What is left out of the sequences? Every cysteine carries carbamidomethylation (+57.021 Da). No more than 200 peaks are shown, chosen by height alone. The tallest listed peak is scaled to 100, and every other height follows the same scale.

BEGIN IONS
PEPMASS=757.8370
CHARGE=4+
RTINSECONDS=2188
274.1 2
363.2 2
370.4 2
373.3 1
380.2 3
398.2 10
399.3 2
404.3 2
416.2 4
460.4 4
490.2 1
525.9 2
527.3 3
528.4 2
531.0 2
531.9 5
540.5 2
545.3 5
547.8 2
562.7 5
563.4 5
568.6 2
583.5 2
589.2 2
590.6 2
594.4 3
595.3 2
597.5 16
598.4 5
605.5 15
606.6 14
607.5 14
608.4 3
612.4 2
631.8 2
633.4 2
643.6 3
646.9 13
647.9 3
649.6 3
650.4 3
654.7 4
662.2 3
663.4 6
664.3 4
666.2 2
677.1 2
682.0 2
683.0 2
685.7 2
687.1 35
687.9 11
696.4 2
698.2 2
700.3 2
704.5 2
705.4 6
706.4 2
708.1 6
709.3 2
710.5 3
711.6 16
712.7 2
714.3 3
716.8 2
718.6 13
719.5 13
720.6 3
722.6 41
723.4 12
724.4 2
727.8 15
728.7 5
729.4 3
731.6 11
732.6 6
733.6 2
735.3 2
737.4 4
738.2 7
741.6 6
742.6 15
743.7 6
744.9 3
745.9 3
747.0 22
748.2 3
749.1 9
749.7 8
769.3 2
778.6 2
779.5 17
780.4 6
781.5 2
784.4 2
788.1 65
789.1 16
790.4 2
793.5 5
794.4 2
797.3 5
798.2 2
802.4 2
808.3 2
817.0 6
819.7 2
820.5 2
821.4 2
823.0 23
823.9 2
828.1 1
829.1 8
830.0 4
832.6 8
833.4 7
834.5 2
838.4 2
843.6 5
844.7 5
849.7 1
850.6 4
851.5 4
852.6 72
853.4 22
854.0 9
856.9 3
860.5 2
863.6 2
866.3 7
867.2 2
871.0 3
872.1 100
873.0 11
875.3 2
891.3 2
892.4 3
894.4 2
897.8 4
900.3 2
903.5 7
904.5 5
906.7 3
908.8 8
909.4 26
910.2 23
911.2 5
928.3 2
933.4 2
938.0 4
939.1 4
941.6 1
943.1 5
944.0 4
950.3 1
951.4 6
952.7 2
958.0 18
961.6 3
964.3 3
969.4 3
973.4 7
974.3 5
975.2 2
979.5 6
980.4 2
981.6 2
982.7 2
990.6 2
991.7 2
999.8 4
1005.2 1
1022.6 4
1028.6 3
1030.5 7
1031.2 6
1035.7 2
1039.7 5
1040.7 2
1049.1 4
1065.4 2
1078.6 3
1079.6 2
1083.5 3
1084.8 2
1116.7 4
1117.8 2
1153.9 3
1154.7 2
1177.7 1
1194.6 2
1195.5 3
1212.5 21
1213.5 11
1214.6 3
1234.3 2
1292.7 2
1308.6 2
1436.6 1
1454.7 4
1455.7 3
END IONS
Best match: GTGSIFCDMNELEMAYFNHDVELHAK
Confidence in the match: confident, 99%
PTMs: only the fixed ones; Monoisotopic mass: 3027.3201 Da; Error: -0.4 ppm; Backbone bonds with an ion: 12 of 25; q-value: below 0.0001; Observed mass: 3027.319 Da; Residues whose order the peaks leave open: G1-I5, C7-M9, F17-D20, E22-K26
Assigned peaks: y(5) (597.5), y(6) (696.4), y(10)^2 (605.5), y(11)^2 (687.1), y(12)^2 (722.6), y(13)^2 (788.1), y(14)^2 (852.6), y(15)^2 (909.4), y(20)^3 (823.0), y(21)^3 (872.1), b(5) (416.2), b(6) (563.4), b(9) (969.4), b(10) (1083.5), b(11) (1212.5), b(13) (1454.7), b(13)^2 (727.8), b(5)-H2O (398.2), b(5)-H2O M+1 (399.3), y(5) M+1 (598.4), b(11) M+1 (1213.5), b(13) M+1 (1455.7)

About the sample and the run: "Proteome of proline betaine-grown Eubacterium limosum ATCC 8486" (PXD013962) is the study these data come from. The origin of the sample is Eubacterium limosum. The sample: strain: ATCC 8486; material: cells; medium: defined medium with 50 mM proline betaine; treatment: growth substrate proline betaine. Protease for the digest: trypsin. Instrument used: Orbitrap Fusion. Low-resolution MS/MS; allow 0.5 m/z on fragment masses.